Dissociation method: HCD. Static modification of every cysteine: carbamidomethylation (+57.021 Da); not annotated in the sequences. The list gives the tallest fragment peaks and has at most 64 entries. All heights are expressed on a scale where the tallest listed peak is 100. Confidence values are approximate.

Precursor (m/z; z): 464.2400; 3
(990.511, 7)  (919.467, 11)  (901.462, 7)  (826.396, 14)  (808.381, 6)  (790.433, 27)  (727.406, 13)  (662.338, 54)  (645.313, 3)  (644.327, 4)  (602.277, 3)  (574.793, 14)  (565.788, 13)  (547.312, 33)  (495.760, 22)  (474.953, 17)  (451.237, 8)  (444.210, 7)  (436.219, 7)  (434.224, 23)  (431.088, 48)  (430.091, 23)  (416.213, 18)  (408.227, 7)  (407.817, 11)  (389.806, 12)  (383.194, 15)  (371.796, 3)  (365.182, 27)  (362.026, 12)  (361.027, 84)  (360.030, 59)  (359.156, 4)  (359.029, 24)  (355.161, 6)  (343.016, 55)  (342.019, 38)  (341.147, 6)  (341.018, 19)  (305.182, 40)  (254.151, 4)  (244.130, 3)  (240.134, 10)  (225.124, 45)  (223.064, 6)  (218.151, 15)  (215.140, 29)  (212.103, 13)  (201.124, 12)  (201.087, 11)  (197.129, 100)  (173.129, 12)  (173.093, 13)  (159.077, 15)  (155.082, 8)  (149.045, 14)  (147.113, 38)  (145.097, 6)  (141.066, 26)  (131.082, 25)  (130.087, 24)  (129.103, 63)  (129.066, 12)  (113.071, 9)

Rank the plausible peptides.
ELGTAEKDLESAK (almost certain, 99%)

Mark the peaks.
y1	147.113
y2	218.151
y3	305.182
y4	434.224
y5	547.312
y6	662.338
y7	790.433
y8	919.467
y9	990.511
y9^2	495.760
y11^2	574.793
y1-H2O	129.103
y1-NH3	130.087
y2-NH3	201.124
y4-H2O	416.213
y6-H2O	644.327
y6-NH3	645.313
y8-H2O	901.462
y8-H2O^2	451.237
y11-H2O^2	565.788
b2-H2O	225.124
b4-H2O	383.194
b8-H2O	826.396
a2	215.140
internal GTAE	359.156
internal AEKD	444.210

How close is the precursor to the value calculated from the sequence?
Using the theoretical m/z of 464.2402, one obtains an error of -0.4 ppm.

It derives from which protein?
Rap1 GTPase-GDP dissociation stimulator 1 (RAP1GDS1, P52306), residues 521 to 533.